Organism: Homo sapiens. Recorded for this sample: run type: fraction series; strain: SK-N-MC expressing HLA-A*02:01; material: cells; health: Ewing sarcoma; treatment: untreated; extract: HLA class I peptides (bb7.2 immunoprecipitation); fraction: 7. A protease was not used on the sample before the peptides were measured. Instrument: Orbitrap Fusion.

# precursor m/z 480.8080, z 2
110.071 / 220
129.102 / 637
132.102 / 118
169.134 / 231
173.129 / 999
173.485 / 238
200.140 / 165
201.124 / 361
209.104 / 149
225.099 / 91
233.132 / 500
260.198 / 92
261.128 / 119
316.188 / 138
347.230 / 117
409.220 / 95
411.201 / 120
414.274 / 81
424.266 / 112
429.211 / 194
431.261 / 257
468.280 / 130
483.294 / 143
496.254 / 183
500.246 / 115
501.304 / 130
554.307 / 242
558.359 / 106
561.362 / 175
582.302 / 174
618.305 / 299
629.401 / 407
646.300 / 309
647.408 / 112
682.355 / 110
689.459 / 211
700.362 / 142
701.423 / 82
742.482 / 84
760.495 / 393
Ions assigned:
y1	132.102
a2	173.129
b2	201.124
y2	260.198
y3	347.230
int(LAKT)	414.274
b5-18	483.294
b5	501.304
y5	561.362
y6	689.459
b7	701.423
y7-18	742.482
y7	760.495
Top candidate: SLAKTISKI (confident)
Modified residues: none
Formula: C43H81N11O13
Calculated monoisotopic mass: 959.6015 Da
Error: -0.1 ppm
Matched intensity: 35%
Bond coverage: 7 of 8
Organism: Homo sapiens
Order not shown by the fragments: S1-L2